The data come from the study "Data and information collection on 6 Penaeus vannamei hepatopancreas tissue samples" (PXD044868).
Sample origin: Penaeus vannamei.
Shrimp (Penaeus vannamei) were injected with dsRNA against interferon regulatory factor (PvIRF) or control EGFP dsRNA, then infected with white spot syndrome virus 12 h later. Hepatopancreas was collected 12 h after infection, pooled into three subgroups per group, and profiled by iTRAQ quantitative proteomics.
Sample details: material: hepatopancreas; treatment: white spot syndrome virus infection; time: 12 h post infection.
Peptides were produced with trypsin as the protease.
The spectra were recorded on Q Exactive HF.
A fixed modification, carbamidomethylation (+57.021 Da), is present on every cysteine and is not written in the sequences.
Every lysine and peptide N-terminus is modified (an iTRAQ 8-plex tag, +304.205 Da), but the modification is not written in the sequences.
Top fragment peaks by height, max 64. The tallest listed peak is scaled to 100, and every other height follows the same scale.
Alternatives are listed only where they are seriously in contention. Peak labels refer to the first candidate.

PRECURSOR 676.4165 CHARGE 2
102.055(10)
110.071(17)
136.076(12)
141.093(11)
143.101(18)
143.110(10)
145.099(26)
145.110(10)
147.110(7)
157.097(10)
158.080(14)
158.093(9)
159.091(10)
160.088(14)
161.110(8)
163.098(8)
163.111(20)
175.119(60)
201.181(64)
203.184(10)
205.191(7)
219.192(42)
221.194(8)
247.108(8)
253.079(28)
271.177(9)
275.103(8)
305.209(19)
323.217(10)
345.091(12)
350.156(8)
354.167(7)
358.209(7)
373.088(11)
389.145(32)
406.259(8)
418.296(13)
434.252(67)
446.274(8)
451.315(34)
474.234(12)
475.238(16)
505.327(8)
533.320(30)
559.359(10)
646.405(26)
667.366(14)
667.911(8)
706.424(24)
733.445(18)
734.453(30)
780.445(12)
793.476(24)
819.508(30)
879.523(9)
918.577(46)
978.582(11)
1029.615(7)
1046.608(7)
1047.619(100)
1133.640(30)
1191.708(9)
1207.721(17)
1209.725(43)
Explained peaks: y1 +R 175.12, y4 +ASL 446.27, y5 +I 559.36, y6 +F 706.42, y7 +I 819.51, y8 +V 918.58, b1 +E 434.25, b2 +V 533.32, b3 +I 646.41, b4 +F 793.48, y1-NH3 158.09, y2-NH3 271.18, y3-NH3 358.21, b7-H2O 1046.61, a1 406.26, a2 505.33, p-NH3^2 667.91, immonium E 102.06
Top candidate: EVIFIASLR (99%)
Formula: C56[13C]7H106N15[15N]O16
Error: +0.5 ppm
Matched intensity: 32%
Cleavages seen: 6 of 8
Protein: Beta-1,3-glucan-binding protein (C7M84_006714, A0A3R7PKG4)
Location: 2715-2723
Organism: Penaeus vannamei
Stretches of unproven order: A6-L8